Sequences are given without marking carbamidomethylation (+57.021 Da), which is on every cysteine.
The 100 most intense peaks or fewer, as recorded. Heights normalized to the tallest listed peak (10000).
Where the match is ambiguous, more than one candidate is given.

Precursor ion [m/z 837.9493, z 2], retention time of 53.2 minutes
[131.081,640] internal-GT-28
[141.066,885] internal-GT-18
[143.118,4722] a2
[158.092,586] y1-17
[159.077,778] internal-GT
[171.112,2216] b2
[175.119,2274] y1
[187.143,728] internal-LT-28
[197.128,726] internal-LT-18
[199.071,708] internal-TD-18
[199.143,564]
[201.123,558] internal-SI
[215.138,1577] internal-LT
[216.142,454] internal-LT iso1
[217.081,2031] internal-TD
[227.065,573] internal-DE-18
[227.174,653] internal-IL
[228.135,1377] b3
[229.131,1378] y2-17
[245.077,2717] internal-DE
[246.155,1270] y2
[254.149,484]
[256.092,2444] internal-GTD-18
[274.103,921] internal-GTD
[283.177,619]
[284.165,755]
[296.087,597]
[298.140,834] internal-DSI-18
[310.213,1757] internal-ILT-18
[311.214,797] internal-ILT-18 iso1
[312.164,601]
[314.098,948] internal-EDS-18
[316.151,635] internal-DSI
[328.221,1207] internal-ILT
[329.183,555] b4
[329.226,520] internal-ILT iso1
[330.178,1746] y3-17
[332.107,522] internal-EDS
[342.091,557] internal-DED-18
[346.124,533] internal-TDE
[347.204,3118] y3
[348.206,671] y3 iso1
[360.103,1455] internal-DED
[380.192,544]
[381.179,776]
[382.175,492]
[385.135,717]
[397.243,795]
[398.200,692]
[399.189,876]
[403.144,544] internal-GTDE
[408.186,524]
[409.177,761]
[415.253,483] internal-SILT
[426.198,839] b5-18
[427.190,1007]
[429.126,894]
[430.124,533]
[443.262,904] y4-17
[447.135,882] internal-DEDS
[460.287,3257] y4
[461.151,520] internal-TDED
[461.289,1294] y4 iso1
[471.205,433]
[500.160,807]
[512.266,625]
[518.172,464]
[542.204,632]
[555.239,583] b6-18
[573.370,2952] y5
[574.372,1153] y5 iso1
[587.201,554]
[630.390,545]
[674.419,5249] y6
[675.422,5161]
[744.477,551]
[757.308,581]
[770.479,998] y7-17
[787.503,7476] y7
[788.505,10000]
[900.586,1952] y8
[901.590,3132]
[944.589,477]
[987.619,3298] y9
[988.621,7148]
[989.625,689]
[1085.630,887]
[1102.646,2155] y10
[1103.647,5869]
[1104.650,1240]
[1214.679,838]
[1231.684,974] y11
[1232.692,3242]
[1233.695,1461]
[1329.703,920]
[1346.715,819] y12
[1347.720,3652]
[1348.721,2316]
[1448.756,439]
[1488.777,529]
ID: GLGTDEDSILTLLTAR
Posterior probability: 99%
Modifications: none; Chemical formula: C71H123N19O27; Monoisotopic mass: 1673.8836 Da; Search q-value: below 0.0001; Species: Oryctolagus cuniculus; Neutral mass: 1673.884 Da

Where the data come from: The origin of the sample is Oryctolagus cuniculus cuniculus. The sample: strain: paternal line R; material: spermatozoa. The proteins had been digested by trypsin. Instrument for these spectra: TripleTOF 5600.